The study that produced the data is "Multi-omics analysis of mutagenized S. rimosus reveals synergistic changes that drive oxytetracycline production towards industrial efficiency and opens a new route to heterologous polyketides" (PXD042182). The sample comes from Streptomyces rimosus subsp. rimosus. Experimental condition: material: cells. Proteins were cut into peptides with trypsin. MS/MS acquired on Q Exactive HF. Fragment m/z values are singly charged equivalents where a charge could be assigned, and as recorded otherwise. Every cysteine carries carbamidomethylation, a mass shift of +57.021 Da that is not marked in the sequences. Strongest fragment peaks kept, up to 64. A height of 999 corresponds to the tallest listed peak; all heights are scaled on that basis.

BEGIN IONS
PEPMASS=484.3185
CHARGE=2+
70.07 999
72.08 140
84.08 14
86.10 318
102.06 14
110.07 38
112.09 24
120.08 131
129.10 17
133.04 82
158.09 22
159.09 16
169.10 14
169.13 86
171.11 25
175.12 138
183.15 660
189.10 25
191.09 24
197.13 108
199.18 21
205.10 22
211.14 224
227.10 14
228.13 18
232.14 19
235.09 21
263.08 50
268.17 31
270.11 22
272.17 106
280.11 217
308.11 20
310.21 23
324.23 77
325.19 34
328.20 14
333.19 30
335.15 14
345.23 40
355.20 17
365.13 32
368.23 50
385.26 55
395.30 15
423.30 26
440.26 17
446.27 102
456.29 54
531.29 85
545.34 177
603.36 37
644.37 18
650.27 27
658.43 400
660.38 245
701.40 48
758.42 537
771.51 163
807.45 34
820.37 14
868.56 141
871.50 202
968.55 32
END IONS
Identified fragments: 175.12 -> y1 +R, 333.19 -> y3 +SA, 446.27 -> y4 +L, 545.34 -> y5 +V, 658.43 -> y6 +L, 771.51 -> y7 +I, 868.56 -> y8 +P, 197.13 -> b2 +VP, 310.21 -> b3 +I, 423.30 -> b4 +L, 158.09 -> y1-NH3, 169.13 -> a2, 395.30 -> a4, 183.15 -> int(PI-CO), 211.14 -> int(PI), 324.23 -> int(PIL), 70.07 -> Imm-P, 72.08 -> Imm-V, 86.10 -> Imm-L/I, 112.09 -> Imm-R-NH3
Peptide call: VPILVLSAR - 99%
Modifications: none
Chemical formula: C45H82N12O11
Error: -0.2 ppm
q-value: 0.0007
Protein match: KDP operon transcriptional regulatory protein KdpE (kdpE, A0ABY3YXN5)
Location: 73-81
Species: Streptomyces rimosus
Order not fixed by the main ion series: S7-A8